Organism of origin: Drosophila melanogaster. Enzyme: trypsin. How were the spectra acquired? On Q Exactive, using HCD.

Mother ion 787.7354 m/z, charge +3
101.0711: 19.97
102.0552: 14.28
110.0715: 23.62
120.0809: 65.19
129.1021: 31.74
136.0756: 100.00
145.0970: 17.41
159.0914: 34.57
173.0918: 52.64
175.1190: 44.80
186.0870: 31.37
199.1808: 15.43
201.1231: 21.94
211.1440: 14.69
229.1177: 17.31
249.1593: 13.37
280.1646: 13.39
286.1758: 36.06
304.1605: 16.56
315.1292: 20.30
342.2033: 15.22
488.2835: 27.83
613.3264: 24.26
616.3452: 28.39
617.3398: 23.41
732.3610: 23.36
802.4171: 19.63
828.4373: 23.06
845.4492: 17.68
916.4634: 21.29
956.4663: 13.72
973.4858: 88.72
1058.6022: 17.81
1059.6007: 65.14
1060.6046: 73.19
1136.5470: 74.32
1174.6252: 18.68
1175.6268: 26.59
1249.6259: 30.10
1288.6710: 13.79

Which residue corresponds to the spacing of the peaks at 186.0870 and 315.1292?
A gap of 129.0422 fits glutamate (E), residue mass 129.0426.

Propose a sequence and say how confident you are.
ANEANLVETAVIYGNWQALER
How sure: 99%

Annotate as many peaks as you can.
imm. Y (136.08) | y8 (973.49) | y9 (1136.55) | int TA (173.09) | y1 (175.12) | imm. W (159.09) | b2 (186.09) | y10 (1249.63) | y5 (616.35) | y4 (488.28) | int VE-CO (201.12) | y7 (916.46) | b3 (315.13) | imm. Q (101.07) | y6 (802.42) | int TA-CO (145.10) | int VE (229.12) | y2 (304.16) | int LVE (342.20) | imm. E (102.06) | y8-NH3 (956.47)

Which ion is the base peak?
That peak, m/z 136.0756, is imm. Y: the immonium ion of tyrosine.

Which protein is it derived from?
Transient receptor potential cation channel protein painless (pain, Q9W0Y6), residues 294 to 314.